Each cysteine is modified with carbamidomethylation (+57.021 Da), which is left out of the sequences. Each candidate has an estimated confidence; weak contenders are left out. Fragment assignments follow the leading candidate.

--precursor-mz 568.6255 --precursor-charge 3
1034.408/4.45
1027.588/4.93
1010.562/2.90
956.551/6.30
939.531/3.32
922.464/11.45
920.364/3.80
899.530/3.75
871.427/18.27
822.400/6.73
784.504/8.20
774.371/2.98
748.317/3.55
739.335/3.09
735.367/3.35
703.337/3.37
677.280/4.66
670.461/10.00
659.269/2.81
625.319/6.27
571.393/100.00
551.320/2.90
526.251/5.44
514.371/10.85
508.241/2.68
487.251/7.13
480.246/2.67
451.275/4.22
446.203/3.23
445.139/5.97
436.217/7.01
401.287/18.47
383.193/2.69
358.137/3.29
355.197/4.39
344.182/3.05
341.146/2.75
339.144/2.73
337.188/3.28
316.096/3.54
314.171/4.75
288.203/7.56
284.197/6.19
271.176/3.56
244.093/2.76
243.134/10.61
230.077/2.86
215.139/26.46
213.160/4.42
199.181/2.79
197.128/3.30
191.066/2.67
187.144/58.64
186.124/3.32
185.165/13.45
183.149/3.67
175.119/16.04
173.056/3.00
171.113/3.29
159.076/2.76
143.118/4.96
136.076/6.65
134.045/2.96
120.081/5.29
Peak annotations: int GL-CO = 143.118, int GL = 171.113, int GD = 173.056, y1+ = 175.119, a2+ = 187.144, b2-H2O+ = 197.128, b2+ = 215.139, int DN = 230.077, int LE = 243.134, int AGD = 244.093, y2-NH3+ = 271.176, int GLL = 284.197, y2+ = 288.203, b3+ = 344.182, int AGDN = 358.137, y3+ = 401.287, y4+ = 514.371, y5+ = 571.393, b6-H2O+ = 659.269, y6+ = 670.461, b6+ = 677.280, b7+ = 748.317, y7+ = 784.504, y8+ = 899.530, b9+ = 920.364, y9-NH3+ = 939.531, y9+ = 956.551, y10-NH3+ = 1010.562, y10+ = 1027.588, b10+ = 1034.408
Peptide: TLEEGM[Oxidation]AGDNVGLLLR [0.99]
Elemental formula: C71H122N20O26S | Theoretical neutral mass: 1702.8560 Da | Mass error: -0.8 ppm | Share of listed intensity explained: 67% | Protein: Elongation factor Tu (tuf, P74227) | Taxon: Synechocystis sp. | Observed mass: 1702.855 Da | Order taken from the database: T1-L2, E4-M6

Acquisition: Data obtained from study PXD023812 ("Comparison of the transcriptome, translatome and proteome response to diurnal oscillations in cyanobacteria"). The sample was obtained from Synechocystis sp. PCC 6803 substr. GT-I. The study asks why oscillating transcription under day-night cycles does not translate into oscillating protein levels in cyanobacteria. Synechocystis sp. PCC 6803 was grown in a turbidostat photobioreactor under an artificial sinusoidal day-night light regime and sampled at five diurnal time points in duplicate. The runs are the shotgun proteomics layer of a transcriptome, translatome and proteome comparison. Conditions of this sample: strain: PCC 6803 substrain GT-I; material: cells; medium: BG-11; setting: turbidostat photobioreactor, artificial day-night light regime, 7% CO2. Proteins were subjected to digestion with trypsin. Fragmentation by HCD; spectra measured on Q Exactive HF.